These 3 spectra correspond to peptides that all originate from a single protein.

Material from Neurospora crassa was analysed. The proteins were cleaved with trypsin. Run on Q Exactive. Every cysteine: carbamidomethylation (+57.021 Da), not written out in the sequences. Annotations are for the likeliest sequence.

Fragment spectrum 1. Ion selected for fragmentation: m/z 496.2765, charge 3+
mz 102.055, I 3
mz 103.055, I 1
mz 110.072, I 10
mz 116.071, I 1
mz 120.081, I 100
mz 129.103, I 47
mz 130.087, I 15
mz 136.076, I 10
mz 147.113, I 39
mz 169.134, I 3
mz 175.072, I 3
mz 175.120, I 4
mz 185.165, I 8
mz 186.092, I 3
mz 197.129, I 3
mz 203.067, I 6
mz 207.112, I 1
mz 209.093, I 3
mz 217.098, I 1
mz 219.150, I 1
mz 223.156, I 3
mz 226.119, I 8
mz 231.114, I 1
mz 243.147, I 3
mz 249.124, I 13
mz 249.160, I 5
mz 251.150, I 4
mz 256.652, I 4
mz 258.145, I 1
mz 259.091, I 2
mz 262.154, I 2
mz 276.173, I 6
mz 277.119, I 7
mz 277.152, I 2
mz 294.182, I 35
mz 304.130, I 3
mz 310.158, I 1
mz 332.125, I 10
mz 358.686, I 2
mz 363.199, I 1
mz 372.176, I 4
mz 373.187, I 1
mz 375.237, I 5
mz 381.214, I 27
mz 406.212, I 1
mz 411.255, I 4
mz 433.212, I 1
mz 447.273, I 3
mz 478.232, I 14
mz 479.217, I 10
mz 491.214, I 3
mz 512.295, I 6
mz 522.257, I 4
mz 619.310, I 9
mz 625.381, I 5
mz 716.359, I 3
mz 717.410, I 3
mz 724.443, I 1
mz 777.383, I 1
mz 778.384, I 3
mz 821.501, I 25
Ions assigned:
- 175.120: y1
- 262.154: y2
- 375.237: y3
- 512.295: y4
- 256.652: y4++
- 625.381: y5
- 724.443: y6
- 821.501: y7
- 411.255: y7++
- 277.119: b2
- 373.187: b6-H2O++
- 249.124: a2
- 447.273: internal PVIH
- 102.055: imm E
- 110.072: imm H
- 120.081: imm F
Hits:
1. FEFNKPVIHISR 0.99

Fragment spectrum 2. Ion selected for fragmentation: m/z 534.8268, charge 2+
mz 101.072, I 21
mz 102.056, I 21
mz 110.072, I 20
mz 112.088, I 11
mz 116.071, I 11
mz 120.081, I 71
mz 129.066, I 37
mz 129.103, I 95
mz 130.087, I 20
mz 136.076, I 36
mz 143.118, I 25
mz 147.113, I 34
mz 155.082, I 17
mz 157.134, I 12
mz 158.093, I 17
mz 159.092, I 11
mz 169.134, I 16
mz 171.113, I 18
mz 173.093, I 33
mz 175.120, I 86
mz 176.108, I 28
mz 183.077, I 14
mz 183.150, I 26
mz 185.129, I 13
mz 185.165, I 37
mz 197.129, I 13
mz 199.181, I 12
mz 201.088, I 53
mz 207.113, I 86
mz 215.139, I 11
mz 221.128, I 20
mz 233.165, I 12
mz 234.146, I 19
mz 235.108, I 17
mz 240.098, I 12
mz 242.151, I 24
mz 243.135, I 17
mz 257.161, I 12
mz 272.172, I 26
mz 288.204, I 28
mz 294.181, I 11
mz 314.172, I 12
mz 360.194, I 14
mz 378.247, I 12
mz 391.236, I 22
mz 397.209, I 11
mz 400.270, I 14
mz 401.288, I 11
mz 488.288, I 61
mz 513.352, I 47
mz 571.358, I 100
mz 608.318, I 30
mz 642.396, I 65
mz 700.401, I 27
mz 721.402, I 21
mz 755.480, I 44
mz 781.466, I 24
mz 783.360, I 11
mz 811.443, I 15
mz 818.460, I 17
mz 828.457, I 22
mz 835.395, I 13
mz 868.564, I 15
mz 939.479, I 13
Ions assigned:
- 175.120: y1
- 272.172: y2
- 400.270: y3
- 513.352: y4
- 642.396: y5
- 755.480: y6
- 378.247: y6++
- 868.564: y7
- 201.088: b2
- 314.172: b3
- 158.093: y1-NH3
- 183.077: b2-H2O
- 102.056: a1
- 173.093: a2
- 112.088: imm R-NH3
Hits:
1. EALLEIKPR 0.99

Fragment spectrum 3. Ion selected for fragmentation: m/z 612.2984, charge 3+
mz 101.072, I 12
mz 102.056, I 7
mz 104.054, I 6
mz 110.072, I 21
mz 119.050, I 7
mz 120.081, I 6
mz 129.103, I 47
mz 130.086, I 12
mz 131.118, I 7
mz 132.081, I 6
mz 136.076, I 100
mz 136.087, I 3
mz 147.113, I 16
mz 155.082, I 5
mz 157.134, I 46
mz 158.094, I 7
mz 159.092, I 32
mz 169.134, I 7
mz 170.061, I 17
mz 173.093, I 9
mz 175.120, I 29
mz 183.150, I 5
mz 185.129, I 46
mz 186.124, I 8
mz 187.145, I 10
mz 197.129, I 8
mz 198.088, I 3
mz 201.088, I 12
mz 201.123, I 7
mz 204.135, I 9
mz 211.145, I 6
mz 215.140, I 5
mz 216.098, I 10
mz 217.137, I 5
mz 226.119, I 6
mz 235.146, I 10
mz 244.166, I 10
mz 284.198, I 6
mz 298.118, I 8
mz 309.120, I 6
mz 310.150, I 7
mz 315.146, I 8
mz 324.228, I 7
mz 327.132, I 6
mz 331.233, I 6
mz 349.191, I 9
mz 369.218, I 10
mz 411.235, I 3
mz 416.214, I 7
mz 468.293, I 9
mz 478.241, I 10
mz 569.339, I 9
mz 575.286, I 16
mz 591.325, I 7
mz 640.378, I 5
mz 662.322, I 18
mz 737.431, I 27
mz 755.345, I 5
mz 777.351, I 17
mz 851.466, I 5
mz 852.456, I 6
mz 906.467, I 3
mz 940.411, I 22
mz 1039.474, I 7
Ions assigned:
- 147.113: y1
- 331.233: y3
- 468.293: y4
- 569.339: y5
- 640.378: y6
- 737.431: y7
- 369.218: y7++
- 851.466: y8
- 315.146: b2
- 129.103: y1-H2O
- 130.086: y1-NH3
- 298.118: b2-NH3
- 310.150: internal ATH
- 478.241: internal PATHA
- 591.325: internal PATHAL
- 101.072: imm Q
- 110.072: imm H
- 136.076: imm Y
- 159.092: imm W
Hits:
1. WQQSQYYNPATHALK 0.99

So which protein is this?
Dolichyl-diphosphooligosaccharide--protein glycosyltransferase subunit 1 (NCU02541, Q7SHS3).

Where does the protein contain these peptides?
FEFNKPVIHISR (242-253), WQQSQYYNPATHALK (291-305), EALLEIKPR (338-346).

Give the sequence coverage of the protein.
The peptides include 36 of the 501 residues of the protein (7%).